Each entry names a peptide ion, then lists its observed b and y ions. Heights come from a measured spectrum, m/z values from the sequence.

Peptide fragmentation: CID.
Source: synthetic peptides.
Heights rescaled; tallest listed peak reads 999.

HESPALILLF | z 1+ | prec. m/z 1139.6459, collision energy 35
1. peak 354.141 I=13 = b3
2. peak 451.194 I=6 = b4
3. peak 505.338 I=6 = y4
4. peak 522.231 I=28 = b5
5. peak 618.422 I=8 = y5
6. peak 635.315 I=107 = b6
7. peak 689.460 I=6 = y6
8. peak 748.399 I=365 = b7
9. peak 786.512 I=85 = y7
10. peak 861.483 I=490 = b8
11. peak 873.544 I=32 = y8
12. peak 974.567 I=999 = b9
13. peak 1002.587 I=2 = y9

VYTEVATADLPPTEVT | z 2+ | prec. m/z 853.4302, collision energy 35
1. peak 263.139 I=19 = b2
2. peak 348.177 I=4 = y3
3. peak 364.187 I=9 = b3
4. peak 449.224 I=6 = y4
5. peak 493.229 I=22 = b4
6. peak 546.277 I=23 = y5
7. peak 592.298 I=38 = b5
8. peak 643.330 I=999 = y6
9. peak 663.335 I=83 = b6
10. peak 756.414 I=117 = y7
11. peak 764.383 I=220 = b7
12. peak 835.420 I=534 = b8
13. peak 871.441 I=124 = y8
14. peak 942.478 I=326 = y9
15. peak 950.447 I=116 = b9
16. peak 1043.526 I=133 = y10
17. peak 1063.531 I=868 = b10
18. peak 1114.563 I=65 = y11
19. peak 1160.583 I=8 = b11
20. peak 1213.631 I=40 = y12
21. peak 1257.636 I=1 = b12
22. peak 1342.674 I=9 = y13
23. peak 1358.684 I=7 = b13
24. peak 1443.721 I=3 = y14
25. peak 1487.726 I=35 = b14

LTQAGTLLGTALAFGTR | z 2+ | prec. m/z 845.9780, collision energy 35
1. peak 276.167 I=18 = y2
2. peak 333.188 I=91 = y3
3. peak 343.198 I=15 = b3
4. peak 414.235 I=27 = b4
5. peak 471.256 I=16 = b5
6. peak 480.257 I=270 = y4
7. peak 551.294 I=289 = y5
8. peak 572.304 I=29 = b6
9. peak 610.854 I=2 = y12++
10. peak 639.364 I=4 = y13++
11. peak 664.378 I=256 = y6
12. peak 674.883 I=2 = y14++
13. peak 685.388 I=130 = b7
14. peak 735.415 I=195 = y7
15. peak 738.912 I=116 = y15++
16. peak 789.436 I=15 = y16++
17. peak 798.472 I=369 = b8
18. peak 855.493 I=19 = b9
19. peak 893.484 I=999 = y9
20. peak 956.541 I=70 = b10
21. peak 1006.568 I=468 = y10
22. peak 1027.578 I=79 = b11
23. peak 1119.652 I=144 = y11
24. peak 1140.662 I=128 = b12
25. peak 1211.699 I=150 = b13
26. peak 1220.700 I=69 = y12
27. peak 1277.721 I=124 = y13
28. peak 1348.758 I=69 = y14
29. peak 1358.768 I=93 = b14
30. peak 1415.789 I=27 = b15
31. peak 1476.817 I=2 = y15
32. peak 1516.837 I=17 = b16

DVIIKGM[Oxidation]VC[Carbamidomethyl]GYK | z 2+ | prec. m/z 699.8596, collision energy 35
1. peak 215.103 I=127 = b2
2. peak 310.176 I=25 = y2
3. peak 328.187 I=447 = b3
4. peak 367.198 I=43 = y3
5. peak 441.271 I=145 = b4
6. peak 479.728 I=88 = y8++
7. peak 527.228 I=95 = y4
8. peak 536.270 I=175 = y9++
9. peak 545.275 I=22 = b10++
10. peak 569.366 I=23 = b5
11. peak 592.812 I=417 = y10++
12. peak 626.297 I=83 = y5
13. peak 626.387 I=83 = b6
14. peak 642.346 I=286 = y11++
15. peak 773.332 I=72 = y6
16. peak 773.423 I=72 = b7
17. peak 830.354 I=999 = y7
18. peak 872.491 I=36 = b8
19. peak 958.448 I=522 = y8
20. peak 1032.522 I=25 = b9
21. peak 1071.533 I=238 = y9
22. peak 1089.543 I=22 = b10
23. peak 1184.617 I=34 = y10
24. peak 1252.606 I=41 = b11